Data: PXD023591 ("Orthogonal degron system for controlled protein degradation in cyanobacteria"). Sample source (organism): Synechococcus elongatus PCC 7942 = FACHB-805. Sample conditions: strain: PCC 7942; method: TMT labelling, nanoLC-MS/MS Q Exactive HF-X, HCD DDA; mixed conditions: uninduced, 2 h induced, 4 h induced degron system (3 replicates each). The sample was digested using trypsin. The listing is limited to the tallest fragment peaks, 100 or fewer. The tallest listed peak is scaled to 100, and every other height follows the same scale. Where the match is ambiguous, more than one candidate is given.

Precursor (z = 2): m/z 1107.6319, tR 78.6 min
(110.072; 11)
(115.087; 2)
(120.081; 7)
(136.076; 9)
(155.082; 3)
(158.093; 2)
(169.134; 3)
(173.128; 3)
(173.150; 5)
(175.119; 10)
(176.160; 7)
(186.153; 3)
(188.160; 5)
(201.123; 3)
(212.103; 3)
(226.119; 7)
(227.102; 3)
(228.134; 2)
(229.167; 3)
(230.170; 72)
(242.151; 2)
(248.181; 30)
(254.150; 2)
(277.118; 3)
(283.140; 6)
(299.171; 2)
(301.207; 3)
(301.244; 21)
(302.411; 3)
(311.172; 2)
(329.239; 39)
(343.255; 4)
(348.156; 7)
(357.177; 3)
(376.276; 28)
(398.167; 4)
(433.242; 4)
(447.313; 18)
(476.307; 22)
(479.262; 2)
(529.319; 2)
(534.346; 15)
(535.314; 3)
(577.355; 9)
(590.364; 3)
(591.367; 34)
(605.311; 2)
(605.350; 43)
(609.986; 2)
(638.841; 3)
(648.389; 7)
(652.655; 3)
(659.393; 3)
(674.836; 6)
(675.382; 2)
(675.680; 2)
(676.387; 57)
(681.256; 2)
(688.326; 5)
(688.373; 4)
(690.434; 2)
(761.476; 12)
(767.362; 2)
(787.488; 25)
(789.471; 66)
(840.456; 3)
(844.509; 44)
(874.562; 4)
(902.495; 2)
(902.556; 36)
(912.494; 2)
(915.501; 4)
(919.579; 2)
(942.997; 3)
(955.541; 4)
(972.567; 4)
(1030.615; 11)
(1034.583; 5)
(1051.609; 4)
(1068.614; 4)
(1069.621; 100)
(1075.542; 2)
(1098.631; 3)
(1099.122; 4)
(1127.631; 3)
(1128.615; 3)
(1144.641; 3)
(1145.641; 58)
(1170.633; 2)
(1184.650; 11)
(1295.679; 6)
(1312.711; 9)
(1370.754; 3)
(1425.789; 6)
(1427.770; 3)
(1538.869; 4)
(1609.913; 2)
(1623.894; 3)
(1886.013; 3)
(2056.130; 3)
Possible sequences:
#1 [TMT6plex]-VFEALIQDPQGPVGSAK[TMT6plex]: almost certain
Precursor mass error: +1.4 ppm | Matched intensity: 81% | Backbone bonds with an ion: 16 of 16 | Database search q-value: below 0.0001 | Precursor neutral mass: 2213.249 Da | Order not fixed by the main ion series: none
Peak annotations:
376.276  y1
447.313  y2
534.346  y3
591.367  y4
690.434  y5
787.488  y6
844.509  y7
972.567  y8
1069.621  y9
535.314  y9++
1184.650  y10
1312.711  y11
1425.789  y12
1538.869  y13
1609.913  y14
1886.013  y16
329.239  b1
476.307  b2
605.350  b3
676.387  b4
789.471  b5
902.556  b6
1030.615  b7
1145.641  b8
1370.754  b10
1427.770  b11
1623.894  b13
955.541  y8-NH3
1051.609  y9-H2O
1295.679  y11-NH3
1127.631  b8-H2O
1128.615  b8-NH3
301.244  a1
577.355  a3
648.389  a4
761.476  a5
874.562  a6
1098.631  precursor-H2O++
1099.122  precursor-NH3++
155.082  int(GP)
226.119  int(PQ)
242.151  int(IQ)
254.150  int(GPV)
277.118  int(FE)
283.140  int(PQG)
311.172  int(GPVG)
348.156  int(FEA)
357.177  int(IQD)
398.167  int(DPQG)
479.262  int(PQGPV)
120.081  Imm-F
230.170  tag ion